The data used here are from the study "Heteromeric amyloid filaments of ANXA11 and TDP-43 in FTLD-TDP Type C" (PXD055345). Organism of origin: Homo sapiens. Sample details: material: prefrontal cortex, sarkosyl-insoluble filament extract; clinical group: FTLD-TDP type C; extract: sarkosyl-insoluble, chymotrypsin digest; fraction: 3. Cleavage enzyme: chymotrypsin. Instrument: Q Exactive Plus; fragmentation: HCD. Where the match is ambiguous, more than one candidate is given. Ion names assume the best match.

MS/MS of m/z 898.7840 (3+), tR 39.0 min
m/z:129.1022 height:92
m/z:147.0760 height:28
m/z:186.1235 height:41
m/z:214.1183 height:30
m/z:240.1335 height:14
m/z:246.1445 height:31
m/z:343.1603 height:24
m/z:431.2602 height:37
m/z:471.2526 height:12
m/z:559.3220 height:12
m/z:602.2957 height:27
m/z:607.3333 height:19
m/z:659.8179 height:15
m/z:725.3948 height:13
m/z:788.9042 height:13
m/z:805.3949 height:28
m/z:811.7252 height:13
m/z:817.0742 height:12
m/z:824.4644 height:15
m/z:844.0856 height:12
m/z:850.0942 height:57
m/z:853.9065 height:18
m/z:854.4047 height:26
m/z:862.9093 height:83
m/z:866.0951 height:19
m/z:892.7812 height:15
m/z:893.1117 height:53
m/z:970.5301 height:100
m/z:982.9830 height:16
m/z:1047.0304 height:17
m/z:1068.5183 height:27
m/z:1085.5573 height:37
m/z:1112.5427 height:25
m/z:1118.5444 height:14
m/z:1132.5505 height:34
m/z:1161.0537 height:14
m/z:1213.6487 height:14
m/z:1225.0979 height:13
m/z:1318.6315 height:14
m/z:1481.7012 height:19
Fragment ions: 147.0760 is y1 +Q; 246.1445 is y2 +V; 431.2602 is y4 +GK; 559.3220 is y5 +Q; 970.5301 is y9; 1085.5573 is y10 +D; 1213.6487 is y11 +K; 607.3333 is y11++; 788.9042 is y14++ +EAY; 982.9830 is y18++; 1047.0304 is y19++ +K; 1112.5427 is y20++ +M; 214.1183 is b2 +VN; 343.1603 is b3 +E; 471.2526 is b4 +K; 602.2957 is b5 +M; 1118.5444 is b10; 1318.6315 is b12 +EA; 659.8179 is b12++; 1481.7012 is b13 +Y; 805.3949 is b14++ +K; 862.9093 is b15++ +D; 1068.5183 is b19++; 1132.5505 is b20++ +Q; 1161.0537 is b21++ +G; 1225.0979 is b22++ +K; 853.9065 is b15-H2O++; 854.4047 is b15-NH3++; 186.1235 is a2; 892.7812 is precursor-H2O+++; 893.1117 is precursor-NH3+++
Peptide matches:
1. VNEKMKTATDEAYKDPSNLQGKVQ	very strong, 99%
Intensity explained: 77% | Cleavages seen: 15 of 23 | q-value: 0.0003 | Species: Homo sapiens | Observed mass: 2693.330 Da